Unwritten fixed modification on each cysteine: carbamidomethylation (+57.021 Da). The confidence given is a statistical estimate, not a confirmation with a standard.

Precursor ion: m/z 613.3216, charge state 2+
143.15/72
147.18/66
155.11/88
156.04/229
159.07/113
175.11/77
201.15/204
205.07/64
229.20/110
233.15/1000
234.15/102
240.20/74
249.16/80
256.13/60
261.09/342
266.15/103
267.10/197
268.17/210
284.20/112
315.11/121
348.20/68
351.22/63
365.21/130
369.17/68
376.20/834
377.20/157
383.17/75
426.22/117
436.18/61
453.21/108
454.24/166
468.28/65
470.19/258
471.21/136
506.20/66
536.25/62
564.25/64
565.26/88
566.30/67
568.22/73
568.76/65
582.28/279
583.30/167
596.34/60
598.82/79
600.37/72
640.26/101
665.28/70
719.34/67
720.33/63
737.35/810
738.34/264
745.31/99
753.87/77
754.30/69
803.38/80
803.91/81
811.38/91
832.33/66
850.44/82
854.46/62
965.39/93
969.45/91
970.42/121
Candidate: FIDLPGIWQH [0.99]
Monoisotopic mass: 1224.6291 Da
Error: -0.4 ppm
Cleavages seen: 8 of 9
From protein: Glutamine synthetase (Tery_3834, Q10XZ7)
Residues: 24-33
Protein's organism: Trichodesmium erythraeum
Termini: one end was not made by the enzyme
Fragment assignments: [(156.04, "y1"), (159.07, "W immonium"), (233.15, "a2"), (261.09, "b2"), (266.15, "y2-H2O"), (267.10, "y2-NH3"), (284.20, "y2"), (348.20, "a3"), (369.17, "y6 2+"), (376.20, "b3"), (377.20, "b3 iso1"), (453.21, "y3-NH3"), (470.19, "y3"), (565.26, "y4-H2O"), (568.22, "b5-H2O"), (583.30, "y4"), (640.26, "y5"), (719.34, "y6-H2O"), (737.35, "y6"), (738.34, "y6 iso1"), (850.44, "y7"), (965.39, "y8")]

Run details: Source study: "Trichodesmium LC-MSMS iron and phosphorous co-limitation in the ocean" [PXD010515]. The sample was taken from Trichodesmium erythraeum IMS101. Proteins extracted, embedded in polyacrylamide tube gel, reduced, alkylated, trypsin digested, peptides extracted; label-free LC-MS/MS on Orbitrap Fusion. Experimental condition: strain: IMS101. For digestion, trypsin was used. MS instrument: Orbitrap Fusion. Expect fragment mass errors of up to 0.5 m/z.